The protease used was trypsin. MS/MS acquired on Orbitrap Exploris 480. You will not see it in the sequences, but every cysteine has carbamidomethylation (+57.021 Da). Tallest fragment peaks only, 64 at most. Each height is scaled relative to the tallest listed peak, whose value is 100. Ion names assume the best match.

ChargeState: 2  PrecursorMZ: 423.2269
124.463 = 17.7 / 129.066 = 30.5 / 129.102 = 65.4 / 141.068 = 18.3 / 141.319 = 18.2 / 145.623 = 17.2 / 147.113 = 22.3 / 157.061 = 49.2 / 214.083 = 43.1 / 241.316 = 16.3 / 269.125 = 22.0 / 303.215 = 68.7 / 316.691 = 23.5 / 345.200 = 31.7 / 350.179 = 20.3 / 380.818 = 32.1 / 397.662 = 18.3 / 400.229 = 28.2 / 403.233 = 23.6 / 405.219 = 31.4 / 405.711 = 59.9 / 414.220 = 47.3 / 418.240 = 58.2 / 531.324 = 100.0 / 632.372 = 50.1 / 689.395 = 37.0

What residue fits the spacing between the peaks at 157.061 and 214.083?
The difference is 57.022, which corresponds to glycine (G), residue mass 57.021.

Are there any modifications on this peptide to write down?
Yes, the peptide bears formylation on the N-terminus.

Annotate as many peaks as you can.
ion	m/z
a1	129.066
y1-H2O	129.102
y1	147.113
b1	157.061
b2	214.083
y2	303.215
y5++	316.691
y6++	345.200
b6++	350.179
y3-H2O	400.229
prec-H2O++	414.220
y3	418.240
y4	531.324
y5	632.372
y6	689.395

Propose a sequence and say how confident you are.
[Formyl]-QGTLDRK
Estimated probability: 90%
Not ruled out: none

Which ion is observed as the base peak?
m/z 531.324 is y4: the last 4 residues (LDRK), charge 1+.

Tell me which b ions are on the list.
b1, b2 and b6.

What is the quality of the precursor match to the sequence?
Referenced to the computed m/z of 423.2274, the error is -1.2 ppm.